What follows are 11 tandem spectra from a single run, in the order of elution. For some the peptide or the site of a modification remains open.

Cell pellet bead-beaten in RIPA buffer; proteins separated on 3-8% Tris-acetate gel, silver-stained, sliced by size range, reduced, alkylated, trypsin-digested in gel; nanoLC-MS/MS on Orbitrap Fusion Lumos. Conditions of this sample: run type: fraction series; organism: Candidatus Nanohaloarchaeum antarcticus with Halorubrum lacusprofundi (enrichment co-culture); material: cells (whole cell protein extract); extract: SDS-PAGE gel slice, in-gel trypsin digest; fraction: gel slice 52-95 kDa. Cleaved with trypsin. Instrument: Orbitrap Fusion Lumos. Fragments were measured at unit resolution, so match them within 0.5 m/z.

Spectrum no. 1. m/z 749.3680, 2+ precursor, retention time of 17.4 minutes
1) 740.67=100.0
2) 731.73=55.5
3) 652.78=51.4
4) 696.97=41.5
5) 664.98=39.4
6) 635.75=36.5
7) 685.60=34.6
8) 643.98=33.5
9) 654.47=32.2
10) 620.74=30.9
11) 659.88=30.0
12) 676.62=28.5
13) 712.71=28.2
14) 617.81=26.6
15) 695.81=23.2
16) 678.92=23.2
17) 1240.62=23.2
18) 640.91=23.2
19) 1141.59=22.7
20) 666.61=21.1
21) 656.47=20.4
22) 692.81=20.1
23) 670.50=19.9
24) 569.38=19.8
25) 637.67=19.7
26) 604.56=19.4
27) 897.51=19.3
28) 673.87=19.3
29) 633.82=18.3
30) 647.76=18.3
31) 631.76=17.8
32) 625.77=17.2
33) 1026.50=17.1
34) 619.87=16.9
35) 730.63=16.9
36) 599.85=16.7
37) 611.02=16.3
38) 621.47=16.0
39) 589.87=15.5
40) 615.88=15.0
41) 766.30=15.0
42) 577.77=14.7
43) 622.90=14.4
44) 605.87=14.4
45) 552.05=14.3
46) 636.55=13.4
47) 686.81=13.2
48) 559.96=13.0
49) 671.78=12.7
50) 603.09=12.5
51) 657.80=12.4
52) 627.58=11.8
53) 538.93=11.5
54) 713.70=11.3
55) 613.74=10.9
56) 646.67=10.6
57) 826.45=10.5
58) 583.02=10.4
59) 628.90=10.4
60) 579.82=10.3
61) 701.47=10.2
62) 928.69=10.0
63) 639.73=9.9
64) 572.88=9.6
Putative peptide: EKVDEAQEHREK
Confidence: very strong, 99%
PTMs: none
Monoisotopic mass: 1496.7219 Da
Precursor mass error: -0.3 ppm
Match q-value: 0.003
Neutral mass: 1496.721 Da
Matched peaks: y4+ (569.38), y10++ (620.74), precursor-H2O++ (740.67), y6+ (826.45), y7+ (897.51), y8+ (1026.50), y9+ (1141.59), y10+ (1240.62)

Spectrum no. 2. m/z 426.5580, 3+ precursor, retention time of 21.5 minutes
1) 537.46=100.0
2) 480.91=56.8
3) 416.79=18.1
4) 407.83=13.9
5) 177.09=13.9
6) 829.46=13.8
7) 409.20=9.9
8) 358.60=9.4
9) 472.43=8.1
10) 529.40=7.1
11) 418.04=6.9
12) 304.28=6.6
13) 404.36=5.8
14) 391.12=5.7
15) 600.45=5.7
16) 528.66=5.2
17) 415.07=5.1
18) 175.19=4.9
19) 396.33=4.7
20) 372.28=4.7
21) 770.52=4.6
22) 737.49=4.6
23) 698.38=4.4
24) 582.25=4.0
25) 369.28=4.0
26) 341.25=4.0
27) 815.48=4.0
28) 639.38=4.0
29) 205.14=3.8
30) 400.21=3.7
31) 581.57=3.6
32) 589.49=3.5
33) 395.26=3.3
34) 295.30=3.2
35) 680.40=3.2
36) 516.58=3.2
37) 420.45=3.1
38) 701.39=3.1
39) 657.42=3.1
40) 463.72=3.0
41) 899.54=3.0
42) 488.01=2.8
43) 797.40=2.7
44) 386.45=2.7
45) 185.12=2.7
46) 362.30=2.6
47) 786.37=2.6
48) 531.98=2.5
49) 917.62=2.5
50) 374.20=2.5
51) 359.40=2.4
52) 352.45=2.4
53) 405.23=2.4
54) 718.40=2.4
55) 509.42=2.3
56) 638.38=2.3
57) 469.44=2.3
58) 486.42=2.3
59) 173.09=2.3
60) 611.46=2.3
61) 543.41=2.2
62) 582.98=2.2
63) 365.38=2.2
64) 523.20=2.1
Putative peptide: GFLKNEREER
Confidence: very strong, 99%
PTMs: none
Monoisotopic mass: 1276.6524 Da
Precursor mass error: -0.2 ppm
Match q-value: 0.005
Neutral mass: 1276.652 Da
Matched peaks: y1+ (175.19), a2+ (177.09), b2+ (205.14), y2+ (304.28), y8+++ (358.60), y9+++ or y6-H2O++ (407.83), y6++ (416.79), y7++ (480.91), y8++ (537.46), y5+ (718.40)

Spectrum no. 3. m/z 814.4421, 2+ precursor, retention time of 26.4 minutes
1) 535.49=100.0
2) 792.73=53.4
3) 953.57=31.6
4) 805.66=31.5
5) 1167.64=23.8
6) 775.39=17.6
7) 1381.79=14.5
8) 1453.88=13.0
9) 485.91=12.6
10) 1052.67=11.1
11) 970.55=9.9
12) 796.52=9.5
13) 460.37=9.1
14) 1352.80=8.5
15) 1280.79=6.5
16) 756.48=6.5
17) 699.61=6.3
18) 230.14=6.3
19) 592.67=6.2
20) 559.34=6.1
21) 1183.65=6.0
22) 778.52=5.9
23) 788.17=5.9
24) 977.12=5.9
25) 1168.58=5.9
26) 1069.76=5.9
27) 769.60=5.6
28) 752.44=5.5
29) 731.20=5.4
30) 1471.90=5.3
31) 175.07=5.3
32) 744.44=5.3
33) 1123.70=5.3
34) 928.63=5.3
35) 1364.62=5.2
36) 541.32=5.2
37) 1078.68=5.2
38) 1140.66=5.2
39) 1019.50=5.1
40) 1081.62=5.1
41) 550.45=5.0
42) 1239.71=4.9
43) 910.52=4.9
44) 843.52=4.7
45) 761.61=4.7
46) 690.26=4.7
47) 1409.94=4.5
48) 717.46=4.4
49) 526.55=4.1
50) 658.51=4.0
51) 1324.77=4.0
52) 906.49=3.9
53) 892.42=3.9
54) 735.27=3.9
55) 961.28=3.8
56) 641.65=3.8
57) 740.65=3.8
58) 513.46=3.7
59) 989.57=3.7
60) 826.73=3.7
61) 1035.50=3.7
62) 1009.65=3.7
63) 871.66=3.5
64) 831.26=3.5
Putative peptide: TQTLDVPRQEAITR
Confidence: moderate, 70%
Other contenders: TQTIDVPRQEAITR (very weak, 30%)
Neutral mass: 1626.870 Da
Matched peaks for the leading candidate: y1+ (175.07), b2+ (230.14), y4+ (460.37), y8++ (485.91), y9++ (535.49), b5-H2O+ (541.32), b5+ (559.34), b6+ (658.51), y6+ (717.46), precursor-H2O++ (805.66), y8-NH3+ (953.57), y8+ (970.55), y9-NH3+ (1052.67), y9+ (1069.76), a10+ (1140.66), y10-NH3+ (1167.64), b11+ (1239.71), y11-NH3+ (1280.79), a12+ (1324.77), b12+ (1352.80), y12-NH3+ (1381.79), b13+ (1453.88)

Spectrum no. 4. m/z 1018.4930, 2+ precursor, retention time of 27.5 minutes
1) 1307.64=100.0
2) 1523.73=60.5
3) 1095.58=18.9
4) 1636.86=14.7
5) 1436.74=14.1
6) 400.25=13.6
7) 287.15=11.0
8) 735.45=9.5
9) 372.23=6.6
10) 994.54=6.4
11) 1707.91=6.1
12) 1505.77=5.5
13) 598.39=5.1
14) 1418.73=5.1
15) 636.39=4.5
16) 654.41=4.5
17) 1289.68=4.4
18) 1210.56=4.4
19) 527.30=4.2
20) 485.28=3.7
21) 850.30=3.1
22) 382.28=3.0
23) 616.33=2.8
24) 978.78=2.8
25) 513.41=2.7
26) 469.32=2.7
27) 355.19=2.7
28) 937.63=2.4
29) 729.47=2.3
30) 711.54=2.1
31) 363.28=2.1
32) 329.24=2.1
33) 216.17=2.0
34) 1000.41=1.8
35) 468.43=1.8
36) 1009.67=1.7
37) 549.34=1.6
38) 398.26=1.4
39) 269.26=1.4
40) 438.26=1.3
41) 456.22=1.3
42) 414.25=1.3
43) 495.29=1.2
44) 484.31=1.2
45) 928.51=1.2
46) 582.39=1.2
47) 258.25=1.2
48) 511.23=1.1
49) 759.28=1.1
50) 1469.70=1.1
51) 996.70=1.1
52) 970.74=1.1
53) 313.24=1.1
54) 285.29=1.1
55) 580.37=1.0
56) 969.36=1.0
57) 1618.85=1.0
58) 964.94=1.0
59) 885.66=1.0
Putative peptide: ISGAAISEPDTGSDVSSVSTR
Confidence: very strong, 99%
PTMs: none
Monoisotopic mass: 2034.9706 Da
Precursor mass error: +0.4 ppm
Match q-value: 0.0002
Neutral mass: 2034.971 Da
Matched peaks: b4+ (329.24), y3+ (363.28), a5+ (372.23), b5-H2O+ (382.28), b5+ (400.25), a6+ (485.28), b6+ (513.41), y5+ (549.34), b7-H2O+ (582.39), y6+ (636.39), y13++ (654.41), b8-H2O+ (711.54), b8+ (729.47), y7+ (735.45), y9+ (937.63), y10+ (994.54), y11+ (1095.58), y12+ (1210.56), y13-H2O+ (1289.68), y13+ (1307.64), y14-H2O+ (1418.73), y14+ (1436.74), b16-H2O+ (1469.70), y15-H2O+ (1505.77), y15+ (1523.73), y16-H2O+ (1618.85), y16+ (1636.86), y17+ (1707.91)

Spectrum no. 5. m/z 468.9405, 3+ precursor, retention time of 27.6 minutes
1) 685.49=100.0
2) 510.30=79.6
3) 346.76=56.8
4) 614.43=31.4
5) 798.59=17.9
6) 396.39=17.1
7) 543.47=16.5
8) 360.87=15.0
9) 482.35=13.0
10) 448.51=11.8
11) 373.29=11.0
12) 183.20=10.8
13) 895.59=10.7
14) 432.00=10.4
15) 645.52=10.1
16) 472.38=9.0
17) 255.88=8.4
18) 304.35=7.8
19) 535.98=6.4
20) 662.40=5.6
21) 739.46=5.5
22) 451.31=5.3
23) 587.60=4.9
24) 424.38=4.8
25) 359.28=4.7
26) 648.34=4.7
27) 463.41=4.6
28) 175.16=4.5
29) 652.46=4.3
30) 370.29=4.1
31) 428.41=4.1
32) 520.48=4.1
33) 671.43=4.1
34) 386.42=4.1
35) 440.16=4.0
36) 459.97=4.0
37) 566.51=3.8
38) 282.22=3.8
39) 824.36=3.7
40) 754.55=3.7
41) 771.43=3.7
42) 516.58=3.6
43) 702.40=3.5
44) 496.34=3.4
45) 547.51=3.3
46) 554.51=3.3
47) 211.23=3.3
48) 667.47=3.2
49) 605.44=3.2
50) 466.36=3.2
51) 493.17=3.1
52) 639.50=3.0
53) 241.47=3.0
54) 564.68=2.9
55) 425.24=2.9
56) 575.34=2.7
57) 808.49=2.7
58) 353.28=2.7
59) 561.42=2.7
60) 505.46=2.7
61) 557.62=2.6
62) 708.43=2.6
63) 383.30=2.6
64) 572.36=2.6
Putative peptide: RSEHPIAAAILAR
Confidence: very strong, 99%
PTMs: none
Monoisotopic mass: 1403.7997 Da
Precursor mass error: -0.0 ppm
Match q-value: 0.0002
Neutral mass: 1403.800 Da
Matched peaks: y1+ (175.16), b4++ (255.88), y3+ (359.28), b6++ (360.87), b3+ (373.29), b7++ (396.39), b8++ (432.00), y9++ (448.51), y4+ (472.38), a4+ (482.35), b4+ (510.30), y5+ (543.47), y6+ (614.43), y7+ (685.49), b6-H2O+ (702.40), y8+ (798.59), y9+ (895.59)

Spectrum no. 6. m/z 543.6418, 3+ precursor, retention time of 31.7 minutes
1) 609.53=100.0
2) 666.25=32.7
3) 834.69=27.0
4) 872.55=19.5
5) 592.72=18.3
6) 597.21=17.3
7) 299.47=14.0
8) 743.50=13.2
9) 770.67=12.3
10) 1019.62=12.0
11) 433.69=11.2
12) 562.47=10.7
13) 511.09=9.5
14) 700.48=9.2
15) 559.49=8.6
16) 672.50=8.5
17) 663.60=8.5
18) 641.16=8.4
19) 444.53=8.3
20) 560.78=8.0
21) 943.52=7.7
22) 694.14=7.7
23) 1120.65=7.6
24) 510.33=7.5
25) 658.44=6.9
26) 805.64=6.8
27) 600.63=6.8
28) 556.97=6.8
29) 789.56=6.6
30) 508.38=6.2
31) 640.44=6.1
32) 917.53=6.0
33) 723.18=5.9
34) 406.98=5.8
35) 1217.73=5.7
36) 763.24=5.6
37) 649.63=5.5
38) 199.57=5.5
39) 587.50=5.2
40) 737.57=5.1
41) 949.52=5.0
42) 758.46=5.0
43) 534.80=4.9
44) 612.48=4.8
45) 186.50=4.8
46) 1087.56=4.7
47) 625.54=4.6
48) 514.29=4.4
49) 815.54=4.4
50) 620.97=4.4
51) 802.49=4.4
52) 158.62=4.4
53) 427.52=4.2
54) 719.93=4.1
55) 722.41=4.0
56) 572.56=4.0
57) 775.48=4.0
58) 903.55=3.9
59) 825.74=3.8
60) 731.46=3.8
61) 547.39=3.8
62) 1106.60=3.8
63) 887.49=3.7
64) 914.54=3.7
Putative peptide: NALLPTFGGSVKPTAR
Confidence: very strong, 99%
PTMs: none
Monoisotopic mass: 1627.9046 Da
Precursor mass error: -0.6 ppm
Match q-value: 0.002
Neutral mass: 1627.904 Da
Matched peaks: y13+++ (444.53), y10++ (510.33), y11++ (560.78), y12++ (609.53), y13++ (666.25), y14++ (722.41), y7+ (758.46), y8+ (815.54), y9+ (872.55), y10+ (1019.62), y11+ (1120.65), y12+ (1217.73)

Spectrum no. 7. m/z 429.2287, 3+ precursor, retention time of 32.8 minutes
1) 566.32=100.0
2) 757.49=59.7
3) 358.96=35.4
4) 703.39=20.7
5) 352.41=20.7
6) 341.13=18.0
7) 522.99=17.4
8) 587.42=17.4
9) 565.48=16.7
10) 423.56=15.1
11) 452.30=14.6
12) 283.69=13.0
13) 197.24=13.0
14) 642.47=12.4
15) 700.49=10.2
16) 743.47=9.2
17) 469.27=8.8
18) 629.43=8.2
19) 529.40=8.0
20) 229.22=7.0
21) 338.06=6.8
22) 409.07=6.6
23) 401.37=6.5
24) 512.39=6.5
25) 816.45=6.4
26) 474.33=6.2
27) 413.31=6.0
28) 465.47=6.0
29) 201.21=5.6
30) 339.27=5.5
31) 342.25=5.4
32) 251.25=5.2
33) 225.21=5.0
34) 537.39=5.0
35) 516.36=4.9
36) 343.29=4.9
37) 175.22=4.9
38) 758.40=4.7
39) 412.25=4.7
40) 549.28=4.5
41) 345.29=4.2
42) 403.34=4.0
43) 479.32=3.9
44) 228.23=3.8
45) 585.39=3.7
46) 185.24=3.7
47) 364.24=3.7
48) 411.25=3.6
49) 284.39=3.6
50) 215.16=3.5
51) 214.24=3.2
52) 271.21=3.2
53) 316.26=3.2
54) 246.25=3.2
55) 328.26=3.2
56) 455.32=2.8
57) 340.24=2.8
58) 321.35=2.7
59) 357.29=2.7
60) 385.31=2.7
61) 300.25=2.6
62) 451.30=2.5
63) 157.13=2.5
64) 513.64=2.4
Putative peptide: QLDLLHPMYR
Confidence: very strong, 99%
PTMs: none
Monoisotopic mass: 1284.6649 Da
Precursor mass error: -0.5 ppm
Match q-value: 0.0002
Neutral mass: 1284.664 Da
Matched peaks: y1-H2O+ (157.13), y1+ (175.22), a2+ (214.24), b2-NH3+ (225.21), y5++ or b6-NH3++ (352.41), b3+ (357.29), precursor-H2O+++ (423.56), b4-H2O+ (452.30), y3+ (469.27), y8++ (522.99), y4-NH3+ (549.28), y4+ (566.32), y5+ (703.39), y6+ (816.45)

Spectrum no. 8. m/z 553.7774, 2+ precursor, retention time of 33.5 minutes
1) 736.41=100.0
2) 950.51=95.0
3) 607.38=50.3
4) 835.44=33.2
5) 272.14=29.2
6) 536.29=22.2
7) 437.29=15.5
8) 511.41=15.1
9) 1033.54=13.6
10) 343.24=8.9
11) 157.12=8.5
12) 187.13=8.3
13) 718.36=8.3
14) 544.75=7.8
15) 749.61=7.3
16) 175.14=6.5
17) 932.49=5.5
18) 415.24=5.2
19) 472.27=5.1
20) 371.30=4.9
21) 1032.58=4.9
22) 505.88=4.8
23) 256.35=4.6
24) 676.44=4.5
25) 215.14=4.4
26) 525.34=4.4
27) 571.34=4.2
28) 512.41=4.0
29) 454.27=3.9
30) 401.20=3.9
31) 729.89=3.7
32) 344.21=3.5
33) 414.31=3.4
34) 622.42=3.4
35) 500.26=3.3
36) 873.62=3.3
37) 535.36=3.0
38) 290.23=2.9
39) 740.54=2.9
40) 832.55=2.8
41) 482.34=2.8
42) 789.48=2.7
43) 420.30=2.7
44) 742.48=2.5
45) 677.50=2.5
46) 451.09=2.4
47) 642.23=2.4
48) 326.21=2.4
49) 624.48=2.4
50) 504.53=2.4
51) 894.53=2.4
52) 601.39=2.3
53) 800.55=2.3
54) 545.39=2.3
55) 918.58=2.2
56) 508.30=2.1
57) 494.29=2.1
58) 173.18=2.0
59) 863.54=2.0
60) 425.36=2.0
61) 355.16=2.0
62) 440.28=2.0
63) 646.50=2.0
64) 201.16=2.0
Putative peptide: GVDVEAVFDR
Confidence: very strong, 99%
PTMs: none
Monoisotopic mass: 1105.5404 Da
Precursor mass error: -0.1 ppm
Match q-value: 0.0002
Neutral mass: 1105.540 Da
Matched peaks: b2+ (157.12), y1+ (175.14), b3+ (272.14), y2+ (290.23), a4+ (343.24), b4+ (371.30), y3-NH3+ (420.30), y3+ (437.29), a5+ (472.27), b5-H2O+ (482.34), b5+ (500.26), y9++ (525.34), y4+ (536.29), b6+ (571.34), y5+ (607.38), y6-H2O+ (718.36), y6+ (736.41), a8+ (789.48), y7+ (835.44), y8+ (950.51), y9-NH3+ (1032.58)

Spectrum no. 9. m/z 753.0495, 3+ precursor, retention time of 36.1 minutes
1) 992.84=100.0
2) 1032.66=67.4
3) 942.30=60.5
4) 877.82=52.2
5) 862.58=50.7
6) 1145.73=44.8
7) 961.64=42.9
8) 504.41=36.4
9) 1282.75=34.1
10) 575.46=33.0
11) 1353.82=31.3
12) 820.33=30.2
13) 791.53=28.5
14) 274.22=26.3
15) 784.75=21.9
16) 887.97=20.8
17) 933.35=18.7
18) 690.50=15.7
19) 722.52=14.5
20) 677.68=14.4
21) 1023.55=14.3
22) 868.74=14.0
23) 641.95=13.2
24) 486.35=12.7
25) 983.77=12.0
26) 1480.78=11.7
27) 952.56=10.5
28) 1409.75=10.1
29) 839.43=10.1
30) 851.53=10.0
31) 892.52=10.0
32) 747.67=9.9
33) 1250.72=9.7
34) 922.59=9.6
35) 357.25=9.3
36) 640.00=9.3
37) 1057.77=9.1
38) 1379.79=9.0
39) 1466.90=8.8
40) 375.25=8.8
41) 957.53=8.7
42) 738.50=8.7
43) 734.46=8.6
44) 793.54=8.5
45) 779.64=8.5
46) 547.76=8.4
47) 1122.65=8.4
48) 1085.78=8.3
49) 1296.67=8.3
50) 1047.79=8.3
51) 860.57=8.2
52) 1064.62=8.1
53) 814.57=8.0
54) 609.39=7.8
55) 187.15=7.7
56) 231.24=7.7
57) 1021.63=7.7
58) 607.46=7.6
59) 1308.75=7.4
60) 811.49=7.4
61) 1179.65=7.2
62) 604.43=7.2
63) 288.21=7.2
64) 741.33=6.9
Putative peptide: SGETEDATIAHLAVATDAPFIK
Confidence: very strong, 99%
PTMs: none
Monoisotopic mass: 2256.1274 Da
Precursor mass error: -0.3 ppm
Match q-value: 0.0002
Neutral mass: 2256.127 Da
Matched peaks: b3+ (274.22), y5++ (288.21), b4-H2O+ (357.25), b4+ (375.25), b5-H2O+ or y4-H2O+ (486.35), y4+ (504.41), y5+ (575.46), b12-H2O++ (604.43), b13-H2O++ (640.00), y12++ (641.95), y13++ (677.68), y6+ (690.50), y15++ or b16++ (784.75), y7+ (791.53), y16++ (820.33), y8+ (862.58), b18-H2O++ or y17-H2O++ (868.74), y17++ or b18++ (877.82), y18++ (942.30), b10-H2O+ (957.53), y9+ (961.64), y19-H2O++ (983.77), y19++ (992.84), y10+ (1032.66), y21++ (1085.78), y11+ (1145.73), y12+ (1282.75), b13+ (1296.67), y13+ (1353.82), y14+ or b15+ (1466.90)

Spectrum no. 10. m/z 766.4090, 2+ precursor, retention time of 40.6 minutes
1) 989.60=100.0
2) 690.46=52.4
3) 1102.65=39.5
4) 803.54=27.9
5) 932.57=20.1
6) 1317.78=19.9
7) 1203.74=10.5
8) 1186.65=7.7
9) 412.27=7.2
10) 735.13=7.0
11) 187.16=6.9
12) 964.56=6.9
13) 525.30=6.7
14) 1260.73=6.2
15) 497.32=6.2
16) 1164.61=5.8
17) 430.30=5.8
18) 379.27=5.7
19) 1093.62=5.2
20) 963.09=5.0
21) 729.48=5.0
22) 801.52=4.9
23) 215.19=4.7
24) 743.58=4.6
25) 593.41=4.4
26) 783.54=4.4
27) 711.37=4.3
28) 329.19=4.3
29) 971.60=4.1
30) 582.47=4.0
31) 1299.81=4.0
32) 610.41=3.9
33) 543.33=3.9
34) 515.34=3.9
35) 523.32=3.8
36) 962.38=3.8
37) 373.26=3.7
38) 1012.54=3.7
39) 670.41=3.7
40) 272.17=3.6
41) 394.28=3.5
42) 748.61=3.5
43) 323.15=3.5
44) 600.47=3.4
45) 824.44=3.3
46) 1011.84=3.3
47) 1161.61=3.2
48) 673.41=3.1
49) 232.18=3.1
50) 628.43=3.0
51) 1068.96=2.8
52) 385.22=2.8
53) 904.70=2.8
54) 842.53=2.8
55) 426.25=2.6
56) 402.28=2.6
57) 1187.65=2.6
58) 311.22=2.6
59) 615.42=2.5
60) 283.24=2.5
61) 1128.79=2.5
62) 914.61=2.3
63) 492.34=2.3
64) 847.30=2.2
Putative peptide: DVGGTLGELPTLFGR
Confidence: very strong, 99%
PTMs: none
Monoisotopic mass: 1530.8042 Da
Precursor mass error: -0.5 ppm
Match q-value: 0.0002
Neutral mass: 1530.803 Da
Matched peaks: a2+ (187.16), y2+ (232.18), b3+ (272.17), b4-H2O+ (311.22), b4+ (329.19), y3+ (379.27), b5-H2O+ (412.27), b5+ (430.30), y4+ (492.34), a6+ (515.34), b6-H2O+ (525.30), b6+ (543.33), y5+ (593.41), b7+ (600.47), y6-NH3+ (673.41), y6+ (690.46), b8-H2O+ (711.37), b8+ (729.48), y7+ (803.54), b9-H2O+ (824.44), b9+ (842.53), y8-H2O+ (914.61), y8+ (932.57), y9-H2O+ (971.60), y9+ (989.60), y10+ (1102.65), y11-NH3+ (1186.65), y11-NH3+ M+1 (1187.65), y11+ (1203.74), y12+ (1260.73), y13-H2O+ (1299.81), y13+ (1317.78)

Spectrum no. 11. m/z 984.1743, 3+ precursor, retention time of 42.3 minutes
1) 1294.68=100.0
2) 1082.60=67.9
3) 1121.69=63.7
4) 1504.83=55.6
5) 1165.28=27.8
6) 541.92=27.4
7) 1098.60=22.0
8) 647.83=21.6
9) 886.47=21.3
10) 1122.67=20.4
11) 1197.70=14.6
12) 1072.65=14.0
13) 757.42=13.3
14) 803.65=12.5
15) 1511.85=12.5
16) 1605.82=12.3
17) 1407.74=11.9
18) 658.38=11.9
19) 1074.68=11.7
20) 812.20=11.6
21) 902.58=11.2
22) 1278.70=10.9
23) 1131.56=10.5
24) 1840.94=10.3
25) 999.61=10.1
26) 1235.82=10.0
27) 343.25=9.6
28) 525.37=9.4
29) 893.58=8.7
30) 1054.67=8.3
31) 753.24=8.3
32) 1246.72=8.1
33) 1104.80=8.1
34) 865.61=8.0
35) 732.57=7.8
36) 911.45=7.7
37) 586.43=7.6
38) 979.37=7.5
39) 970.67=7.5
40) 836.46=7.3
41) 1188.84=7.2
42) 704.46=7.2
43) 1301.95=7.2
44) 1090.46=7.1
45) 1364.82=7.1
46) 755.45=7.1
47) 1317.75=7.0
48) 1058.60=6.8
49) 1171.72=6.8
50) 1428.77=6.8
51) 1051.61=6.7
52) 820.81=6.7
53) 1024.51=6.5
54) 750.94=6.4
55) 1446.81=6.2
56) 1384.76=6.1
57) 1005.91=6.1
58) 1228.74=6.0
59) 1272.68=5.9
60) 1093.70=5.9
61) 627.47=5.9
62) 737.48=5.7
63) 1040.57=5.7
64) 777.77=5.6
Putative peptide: GVPSINLTEFSTVTPLPDPVEVAEDAPR
Confidence: strong, 90%
PTMs: none
Monoisotopic mass: 2949.4971 Da
Precursor mass error: +1.3 ppm
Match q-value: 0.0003
Neutral mass: 2949.501 Da
Matched peaks: y3+ (343.25), y10++ (541.92), y12++ (647.83), y6+ (658.38), y13++ (704.46), y14++ (753.24), y7+ (757.42), y15++ (803.65), y8+ (886.47), b9-H2O+ (893.58), b9+ (911.45), b10-H2O+ (1040.57), b10+ (1058.60), y10+ (1082.60), y11+ (1197.70), b12-H2O+ (1228.74), b12+ (1246.72), y12+ (1294.68), a13+ (1317.75), y13+ (1407.74), b14-H2O+ (1428.77), b14+ (1446.81), y14+ (1504.83), y15+ (1605.82)